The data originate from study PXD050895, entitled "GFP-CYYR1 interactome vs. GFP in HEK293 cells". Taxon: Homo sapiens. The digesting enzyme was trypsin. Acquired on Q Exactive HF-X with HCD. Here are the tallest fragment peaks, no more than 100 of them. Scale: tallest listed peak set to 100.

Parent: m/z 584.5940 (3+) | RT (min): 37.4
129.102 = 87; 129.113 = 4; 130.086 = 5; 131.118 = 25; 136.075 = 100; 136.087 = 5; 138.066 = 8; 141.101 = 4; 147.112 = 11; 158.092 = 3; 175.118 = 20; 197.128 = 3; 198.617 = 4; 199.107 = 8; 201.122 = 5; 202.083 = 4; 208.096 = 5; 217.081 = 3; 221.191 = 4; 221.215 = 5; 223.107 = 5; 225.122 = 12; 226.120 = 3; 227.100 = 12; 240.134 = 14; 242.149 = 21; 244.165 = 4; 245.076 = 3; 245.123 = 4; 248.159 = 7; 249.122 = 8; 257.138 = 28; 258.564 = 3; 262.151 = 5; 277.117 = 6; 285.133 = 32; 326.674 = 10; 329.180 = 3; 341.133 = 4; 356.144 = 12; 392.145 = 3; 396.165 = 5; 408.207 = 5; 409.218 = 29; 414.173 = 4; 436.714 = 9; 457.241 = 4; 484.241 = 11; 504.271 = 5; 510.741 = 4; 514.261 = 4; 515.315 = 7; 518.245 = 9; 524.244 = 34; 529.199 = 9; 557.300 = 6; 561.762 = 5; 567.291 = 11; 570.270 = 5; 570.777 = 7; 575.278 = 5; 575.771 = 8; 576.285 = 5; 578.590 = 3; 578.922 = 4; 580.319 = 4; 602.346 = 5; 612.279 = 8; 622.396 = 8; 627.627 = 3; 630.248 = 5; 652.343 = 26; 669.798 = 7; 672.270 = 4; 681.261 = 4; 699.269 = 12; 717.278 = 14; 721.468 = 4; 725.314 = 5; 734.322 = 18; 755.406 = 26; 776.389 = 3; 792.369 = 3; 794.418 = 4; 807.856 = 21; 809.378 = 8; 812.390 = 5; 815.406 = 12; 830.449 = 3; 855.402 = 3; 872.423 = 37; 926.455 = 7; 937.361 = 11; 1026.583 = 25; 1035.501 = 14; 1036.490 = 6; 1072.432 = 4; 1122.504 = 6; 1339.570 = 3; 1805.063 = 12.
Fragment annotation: y1 +R 175.12, y2 +S 262.15, y3 +F 409.22, y4 +D 524.24, y5 +K 652.34, y5(2+) 326.67, y6 +Y 815.41, y6(2+) 408.21, y7 +G 872.42, y7(2+) 436.71, y8 +Y 1035.50, y8(2+) 518.25, y9 +S 1122.50, y9(2+) 561.76, y10(2+) +T 612.28, y11(2+) +D 669.80, y12(2+) +E 734.32, y13(2+) +F 807.86, b2 +HF 285.13, b3 +E 414.17, b4 +D 529.20, b5 +T 630.25, b6 +S 717.28, b8 +YG 937.36, b11(2+) +YKD 672.27, y1-17 158.09, y2-17 245.12, y7-17 855.40, y12-18(2+) 725.31, b3-18 396.17, b6-18 699.27, a2 257.14, parent-18(3+) 578.59, parent-17(3+) 578.92, internal DT 217.08, internal ED 245.08, internal FE-28 249.12, internal FE 277.12, internal FED 392.15, imm. R 129.11, imm. Y 136.08
Peptide matches: {"HFEDTSYGYKDFSR": "99%"}
Molecular formula: C79H106N20O26
Calculated monoisotopic mass: 1750.7587 Da
Precursor mass error: +0.8 ppm
Cleavages seen: 13 of 13
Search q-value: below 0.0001
From protein: Sestrin-1 (SESN1, Q9Y6P5)
Protein positions: 328-341